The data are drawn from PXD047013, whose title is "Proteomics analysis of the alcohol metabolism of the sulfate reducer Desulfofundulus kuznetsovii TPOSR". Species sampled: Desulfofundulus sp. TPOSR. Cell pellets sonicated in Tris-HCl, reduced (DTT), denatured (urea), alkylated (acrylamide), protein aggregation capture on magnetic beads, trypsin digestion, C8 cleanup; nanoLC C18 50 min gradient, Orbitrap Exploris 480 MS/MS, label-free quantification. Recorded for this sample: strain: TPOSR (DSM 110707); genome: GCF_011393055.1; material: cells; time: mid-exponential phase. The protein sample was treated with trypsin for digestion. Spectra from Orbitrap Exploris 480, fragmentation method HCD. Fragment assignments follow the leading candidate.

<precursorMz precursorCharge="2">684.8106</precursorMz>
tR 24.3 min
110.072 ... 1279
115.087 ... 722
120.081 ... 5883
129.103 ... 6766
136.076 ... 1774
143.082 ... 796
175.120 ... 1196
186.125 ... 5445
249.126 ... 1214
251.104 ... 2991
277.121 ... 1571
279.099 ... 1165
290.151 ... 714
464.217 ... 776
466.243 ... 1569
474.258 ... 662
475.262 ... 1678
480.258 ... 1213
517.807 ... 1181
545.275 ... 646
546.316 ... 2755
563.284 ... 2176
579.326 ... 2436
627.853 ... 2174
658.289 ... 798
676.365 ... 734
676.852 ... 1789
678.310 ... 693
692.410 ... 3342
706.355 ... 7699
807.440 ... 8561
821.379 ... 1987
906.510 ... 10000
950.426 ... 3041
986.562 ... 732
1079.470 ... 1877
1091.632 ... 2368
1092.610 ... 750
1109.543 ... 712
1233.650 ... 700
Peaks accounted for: y1+ 175.120; y4+ 480.258; y6+ 706.355; y7+ 821.379; y8+ 950.426; y9+ 1079.470; b2+ 143.082; b3+ 290.151; a2+ 115.087; imm. F 120.081
Best candidate: AAFEEDPEGFTR - high
Molecular formula: C60H85N15O22
Intensity explained: 27%
Cleavages seen: 7 of 11
Measured neutral mass: 1367.607 Da
Residues the ladder does not order: P7-E8, G9-T11